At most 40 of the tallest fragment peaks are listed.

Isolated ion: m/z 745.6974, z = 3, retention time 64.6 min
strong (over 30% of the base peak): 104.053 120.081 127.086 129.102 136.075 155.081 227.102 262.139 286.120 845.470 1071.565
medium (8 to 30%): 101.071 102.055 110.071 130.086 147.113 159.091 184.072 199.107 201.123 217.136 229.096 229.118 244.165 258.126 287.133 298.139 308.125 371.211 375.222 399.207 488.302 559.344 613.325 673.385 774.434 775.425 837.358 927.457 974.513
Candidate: GPMIMSGYVNNPEATNALIDK (very high)
Modified residues: none | Formula: C96H155N25O32S2 | Theoretical neutral mass: 2234.0711 Da | Precursor mass error: -0.3 ppm | Share of listed intensity explained: 84% | Backbone bonds with an ion: 14 of 20 | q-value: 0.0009 | Measured neutral mass: 2234.070 Da
Assigned peaks:
Imm-E	102.06
Imm-M	104.05
a2+	127.09
y1-H2O+	129.10
y1-NH3+	130.09
Imm-Y	136.08
y1+	147.11
b2+	155.08
internal-PE-CO	199.11
internal-ID-CO	201.12
internal-PE	227.10
internal-ID	229.12
a3+	258.13
y2+	262.14
b3+	286.12
internal-ATN	287.13
internal-PEA	298.14
internal-SGY	308.13
a4+	371.21
y3+	375.22
b4+	399.21
y4+	488.30
y5+	559.34
y6+	673.39
y7+	774.43
b8+	837.36
y8+	845.47
y9+	974.51
y10+	1071.57

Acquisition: Proteolysis was carried out with trypsin. Measured on Q Exactive (HCD).